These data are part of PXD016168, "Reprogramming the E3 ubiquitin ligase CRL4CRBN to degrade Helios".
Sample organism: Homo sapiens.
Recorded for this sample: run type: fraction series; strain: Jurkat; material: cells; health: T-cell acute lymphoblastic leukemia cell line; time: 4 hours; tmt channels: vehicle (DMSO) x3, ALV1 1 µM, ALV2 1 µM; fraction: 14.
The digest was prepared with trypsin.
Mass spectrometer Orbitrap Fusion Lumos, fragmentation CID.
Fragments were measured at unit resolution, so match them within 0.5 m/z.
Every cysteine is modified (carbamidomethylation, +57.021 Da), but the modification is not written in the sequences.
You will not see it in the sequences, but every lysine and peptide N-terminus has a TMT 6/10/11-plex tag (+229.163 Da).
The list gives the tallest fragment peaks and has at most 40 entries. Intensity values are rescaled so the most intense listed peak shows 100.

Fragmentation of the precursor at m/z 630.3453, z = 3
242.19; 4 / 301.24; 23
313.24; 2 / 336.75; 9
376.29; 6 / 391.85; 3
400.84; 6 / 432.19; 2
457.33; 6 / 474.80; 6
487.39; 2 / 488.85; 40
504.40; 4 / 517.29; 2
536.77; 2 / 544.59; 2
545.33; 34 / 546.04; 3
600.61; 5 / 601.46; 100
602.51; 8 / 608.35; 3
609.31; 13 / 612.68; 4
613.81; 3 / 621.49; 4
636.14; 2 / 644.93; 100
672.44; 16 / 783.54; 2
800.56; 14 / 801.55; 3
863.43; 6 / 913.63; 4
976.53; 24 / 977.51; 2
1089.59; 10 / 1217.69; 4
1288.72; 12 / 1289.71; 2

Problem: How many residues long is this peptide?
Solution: Its length is 12 residues.

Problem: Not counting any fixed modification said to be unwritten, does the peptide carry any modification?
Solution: Yes. To be listed: oxidation on M1.

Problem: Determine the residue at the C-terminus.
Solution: Lysine, written K.

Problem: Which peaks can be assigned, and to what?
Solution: y_1 = 376.29, y_2 = 504.40, y_3 = 601.46, y_3^2 = 301.24, y_4 = 672.44, y_4^2 = 336.75, y_5 = 800.56, y_5^2 = 400.84, y_6 = 913.63, y_6^2 = 457.33, b_3 = 621.49, b_5 = 863.43, b_6 = 976.53, b_6^2 = 488.85, b_7 = 1089.59, b_7^2 = 545.33, b_8 = 1217.69, b_8^2 = 609.31, b_9 = 1288.72, b_9^2 = 644.93, b_8-H2O^2 = 600.61, y_3 13C = 602.51, y_5 13C = 801.55, b_6 13C = 977.51, b_9 13C = 1289.71

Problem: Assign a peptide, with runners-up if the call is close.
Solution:
  M(ox)EDQNIIQAPQK (0.99)